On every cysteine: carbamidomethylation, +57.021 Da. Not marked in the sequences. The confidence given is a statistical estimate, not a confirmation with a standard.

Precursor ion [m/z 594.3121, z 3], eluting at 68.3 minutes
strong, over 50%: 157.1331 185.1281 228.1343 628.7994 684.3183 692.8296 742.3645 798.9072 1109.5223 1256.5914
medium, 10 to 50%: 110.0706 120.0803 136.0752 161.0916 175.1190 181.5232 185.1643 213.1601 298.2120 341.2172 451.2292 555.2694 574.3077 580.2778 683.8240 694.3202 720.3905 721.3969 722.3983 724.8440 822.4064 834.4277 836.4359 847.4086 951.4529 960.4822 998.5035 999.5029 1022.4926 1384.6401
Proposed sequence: LAIVQFSAEKNEFER
Probability correct: 99%
Mass error: -0.6 ppm; Share of listed intensity explained: 79%; Bond coverage: 13 of 14; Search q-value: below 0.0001; Source protein: Splicing factor 3b, subunit 3, putative (TGME49_230960, A0A125YIG4); Measured neutral mass: 1779.914 Da; Order taken from the database: F13-E14
Ions assigned:
mz,ion
120.0803,Imm-F
157.1331,a2
175.1190,y1
185.1281,b2
185.1643,internal IV-CO
213.1601,internal IV
228.1343,internal VQ
298.2120,b3
341.2172,internal IVQ
451.2292,y3
555.2694,y9²⁺
580.2778,y4
628.7994,y10²⁺
683.8240,y11-H2O²⁺
684.3183,y11-NH3²⁺
692.8296,y11²⁺
694.3202,y5
742.3645,y12²⁺
798.9072,y13²⁺
822.4064,y6
834.4277,y14²⁺
951.4529,y7
1022.4926,y8
1109.5223,y9
1256.5914,y10
1384.6401,y11

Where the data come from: The specimen is from Toxoplasma gondii ME49. Conditions of this sample: strain: ME49; extract: in-gel tryptic digest. Proteolysis was carried out with trypsin. Acquisition was done on Orbitrap Eclipse.